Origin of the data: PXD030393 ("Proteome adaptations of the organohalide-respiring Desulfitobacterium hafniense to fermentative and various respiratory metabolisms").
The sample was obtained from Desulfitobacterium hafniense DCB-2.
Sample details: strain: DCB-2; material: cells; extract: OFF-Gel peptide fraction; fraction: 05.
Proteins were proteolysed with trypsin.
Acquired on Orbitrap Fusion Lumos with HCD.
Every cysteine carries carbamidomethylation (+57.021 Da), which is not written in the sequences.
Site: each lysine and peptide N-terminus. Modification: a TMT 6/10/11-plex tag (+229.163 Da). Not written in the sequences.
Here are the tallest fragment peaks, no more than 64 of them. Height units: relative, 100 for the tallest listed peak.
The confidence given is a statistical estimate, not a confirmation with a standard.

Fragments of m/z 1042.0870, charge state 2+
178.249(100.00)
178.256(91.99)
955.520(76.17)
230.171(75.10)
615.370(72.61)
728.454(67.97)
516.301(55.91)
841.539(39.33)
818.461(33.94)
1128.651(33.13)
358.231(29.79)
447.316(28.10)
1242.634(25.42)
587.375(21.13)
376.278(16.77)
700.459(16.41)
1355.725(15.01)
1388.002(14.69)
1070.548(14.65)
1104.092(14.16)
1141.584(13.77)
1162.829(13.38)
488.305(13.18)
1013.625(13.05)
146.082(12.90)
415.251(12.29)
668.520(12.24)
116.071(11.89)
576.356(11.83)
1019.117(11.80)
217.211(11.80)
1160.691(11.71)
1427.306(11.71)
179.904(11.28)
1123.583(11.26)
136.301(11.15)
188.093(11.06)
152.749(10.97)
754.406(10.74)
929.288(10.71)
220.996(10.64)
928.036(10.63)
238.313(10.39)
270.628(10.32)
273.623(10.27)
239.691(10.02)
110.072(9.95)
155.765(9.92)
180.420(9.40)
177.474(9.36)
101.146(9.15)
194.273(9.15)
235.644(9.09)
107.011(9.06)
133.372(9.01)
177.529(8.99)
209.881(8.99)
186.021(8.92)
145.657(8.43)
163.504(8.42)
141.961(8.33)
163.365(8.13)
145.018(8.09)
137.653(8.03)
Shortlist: {"QGTVIITADHGNAEAK": "very strong, 99%"}
Formula: C84[13C]8H153N23[15N]2O29; Monoisotopic mass: 2082.1475 Da; Error: +5.7 ppm; Matched intensity: 55%; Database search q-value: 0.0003; Taxon: Desulfitobacterium hafniense
Annotation: 955.520 (y7) | 230.171 (whole tag) | 615.370 (b4) | 728.454 (b5) | 516.301 (b3) | 841.539 (b6) | 818.461 (y6) | 1128.651 (b9) | 358.231 (b1) | 447.316 (y2) | 1242.634 (y10) | 587.375 (a4) | 376.278 (y1) | 700.459 (a5) | 1355.725 (y11) | 1070.548 (y8) | 1141.584 (y9) | 488.305 (a3) | 1013.625 (b8) | 415.251 (b2) | 576.356 (y3) | 1123.583 (y9-H2O) | 754.406 (b13++) | 110.072 (immonium H)